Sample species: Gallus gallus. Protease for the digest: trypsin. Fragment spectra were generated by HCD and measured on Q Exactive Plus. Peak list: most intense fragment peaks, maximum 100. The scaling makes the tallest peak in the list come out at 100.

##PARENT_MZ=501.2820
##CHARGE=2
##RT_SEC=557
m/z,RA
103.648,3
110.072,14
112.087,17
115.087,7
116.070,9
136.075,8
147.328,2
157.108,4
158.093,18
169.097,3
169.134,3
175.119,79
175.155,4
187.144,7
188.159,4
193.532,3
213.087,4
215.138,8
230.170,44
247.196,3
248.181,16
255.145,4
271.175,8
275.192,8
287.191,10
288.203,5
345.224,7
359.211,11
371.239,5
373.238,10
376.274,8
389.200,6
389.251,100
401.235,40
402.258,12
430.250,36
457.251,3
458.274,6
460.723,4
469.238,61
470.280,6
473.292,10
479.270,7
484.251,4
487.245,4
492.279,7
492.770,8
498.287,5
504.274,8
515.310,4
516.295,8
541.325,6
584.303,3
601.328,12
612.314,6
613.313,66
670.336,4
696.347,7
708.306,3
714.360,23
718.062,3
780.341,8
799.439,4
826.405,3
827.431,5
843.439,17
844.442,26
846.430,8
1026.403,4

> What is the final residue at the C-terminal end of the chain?
That is arginine (R).

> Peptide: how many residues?
7 residues.

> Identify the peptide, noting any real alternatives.
[+229.1629]-GNPN[+0.9840]TLR
Certainty: firm, 99%

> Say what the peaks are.
175.119 (y1), 288.203 (y2), 389.251 (y3), 504.274 (y4), 601.328 (y5), 287.191 (b1), 401.235 (b2), 498.287 (b3), 613.313 (b4), 714.360 (b5), 157.108 (y1-H2O), 158.093 (y1-NH3), 271.175 (y2-NH3), 371.239 (y3-H2O), 487.245 (y4-NH3), 584.303 (y5-NH3), 696.347 (b5-H2O), 373.238 (a2), 492.279 (precursor-H2O++), 492.770 (precursor-NH3++), 187.144 (internal TL-CO), 213.087 (internal PN[+0.9840]), 215.138 (internal TL), 112.087 (immonium R-NH3), 230.170 (whole tag)

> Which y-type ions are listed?
y1, y2, y3, y4 and y5.

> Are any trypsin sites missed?
None present.

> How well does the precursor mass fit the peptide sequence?
Since the calculated m/z is 501.2825, the error works out to -1.0 ppm.